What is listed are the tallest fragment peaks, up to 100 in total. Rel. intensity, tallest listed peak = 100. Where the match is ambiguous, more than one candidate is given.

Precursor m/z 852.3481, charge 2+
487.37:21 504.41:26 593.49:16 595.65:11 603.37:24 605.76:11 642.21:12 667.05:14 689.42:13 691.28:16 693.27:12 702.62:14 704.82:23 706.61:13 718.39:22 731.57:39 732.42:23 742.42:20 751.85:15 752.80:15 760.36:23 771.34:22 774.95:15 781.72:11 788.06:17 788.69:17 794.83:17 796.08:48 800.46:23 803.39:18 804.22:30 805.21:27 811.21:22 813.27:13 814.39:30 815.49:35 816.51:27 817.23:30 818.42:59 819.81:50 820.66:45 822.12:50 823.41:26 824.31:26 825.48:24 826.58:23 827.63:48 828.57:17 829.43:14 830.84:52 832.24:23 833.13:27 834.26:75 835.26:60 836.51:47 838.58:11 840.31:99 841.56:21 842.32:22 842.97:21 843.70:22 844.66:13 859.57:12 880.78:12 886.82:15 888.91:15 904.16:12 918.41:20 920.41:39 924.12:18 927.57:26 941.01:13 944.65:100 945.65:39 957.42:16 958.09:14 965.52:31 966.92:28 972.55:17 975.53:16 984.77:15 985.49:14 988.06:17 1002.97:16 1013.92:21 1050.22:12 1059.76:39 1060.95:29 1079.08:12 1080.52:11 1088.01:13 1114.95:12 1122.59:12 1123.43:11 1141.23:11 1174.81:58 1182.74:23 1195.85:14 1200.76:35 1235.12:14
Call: ELGDDDDPDEVNNEK (prob. 0.99)
Precursor mass error: +0.6 ppm | Intensity explained: 19% | Bond coverage: 7 of 14 | Measured neutral mass: 1702.682 Da
Peak identities: y(4) = 504.41; y(5) = 603.37; y(8) = 944.65; y(9) = 1059.76; y(10) = 1174.81; y(13)²⁺ = 731.57; b(9) = 972.55; b(11) = 1200.76; b(7)-H2O = 742.42; b(11)-H2O = 1182.74; parent-H2O²⁺ = 843.70; y(8) iso1 = 945.65; y(9) iso1 = 1060.95

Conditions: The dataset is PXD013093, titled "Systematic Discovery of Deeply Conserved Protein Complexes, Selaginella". The sample originates from Selaginella moellendorffii. Experimental condition: run type: fraction series; material: green tissue; extract: native protein extract, size exclusion chromatography; fraction: SEC fraction 06. Proteins were subjected to digestion with trypsin. Run on Orbitrap Fusion Lumos. Fragment tolerance: 0.5 m/z.